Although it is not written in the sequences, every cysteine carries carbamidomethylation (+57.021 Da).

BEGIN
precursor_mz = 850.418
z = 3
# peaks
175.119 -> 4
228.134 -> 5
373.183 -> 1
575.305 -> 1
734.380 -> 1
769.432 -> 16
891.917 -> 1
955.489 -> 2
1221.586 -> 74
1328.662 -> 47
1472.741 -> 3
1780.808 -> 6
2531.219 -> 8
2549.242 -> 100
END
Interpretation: ATYRIEDRTDPFEADHSSALVR
Posterior probability: 60%
Measured neutral mass: 2548.232 Da
Labelled peaks: 175.119 is y1, 769.432 is y7, 955.489 is y9, 1328.662 is y12, 734.380 is b6, 1221.586 is b10, 1780.808 is b15, 2549.242 is precursor, 373.183 is internal DRT

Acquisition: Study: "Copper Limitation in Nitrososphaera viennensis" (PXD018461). The sample comes from Nitrososphaera viennensis EN76. Sample conditions: strain: EN76; material: cells; treatment: copper limitation (TETA chelator); time: 13 days; extract: TRIzol protein extract. The protease here was trypsin. The mass spectrometer was Q Exactive Plus. Note that fragments of known charge are reported as if singly charged.